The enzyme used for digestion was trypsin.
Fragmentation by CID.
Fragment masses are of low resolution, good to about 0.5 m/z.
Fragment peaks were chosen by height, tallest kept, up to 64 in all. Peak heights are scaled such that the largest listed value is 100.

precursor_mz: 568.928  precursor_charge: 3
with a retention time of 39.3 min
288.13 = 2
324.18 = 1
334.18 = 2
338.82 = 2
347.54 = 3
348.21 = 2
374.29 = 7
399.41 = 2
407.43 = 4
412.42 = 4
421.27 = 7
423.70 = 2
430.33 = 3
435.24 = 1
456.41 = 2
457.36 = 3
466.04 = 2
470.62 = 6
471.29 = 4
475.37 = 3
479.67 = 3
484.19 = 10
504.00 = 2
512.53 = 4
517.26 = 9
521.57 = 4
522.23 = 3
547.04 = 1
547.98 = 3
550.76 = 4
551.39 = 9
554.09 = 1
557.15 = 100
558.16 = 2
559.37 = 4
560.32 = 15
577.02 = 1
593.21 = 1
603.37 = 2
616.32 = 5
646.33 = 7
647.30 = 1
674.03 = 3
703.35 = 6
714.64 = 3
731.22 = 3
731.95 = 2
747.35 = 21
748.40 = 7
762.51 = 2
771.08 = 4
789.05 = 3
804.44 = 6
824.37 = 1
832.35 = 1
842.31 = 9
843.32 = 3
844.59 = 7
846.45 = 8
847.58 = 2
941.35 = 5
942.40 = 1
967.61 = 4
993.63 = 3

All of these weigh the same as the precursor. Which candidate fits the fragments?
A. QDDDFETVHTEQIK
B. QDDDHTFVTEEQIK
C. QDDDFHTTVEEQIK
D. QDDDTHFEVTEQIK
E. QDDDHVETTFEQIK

Chosen: B (QDDDHTFVTEEQIK). Count the b and y ions that match: 5 for A, 14 for B, 9 for C, 9 for D and 8 for E.

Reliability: confident, 99%
Fragment matches:
423.70,y7++
430.33,b7++
479.67,b8++
517.26,y4
547.98,y9++
616.32,y10++
646.33,y5
647.30,y5 M+1
674.03,y11++
747.35,y6
748.40,y6 M+1
789.05,y13++
842.31,b7-NH3
843.32,b7-NH3 M+1
846.45,y7
847.58,y7 M+1
993.63,y8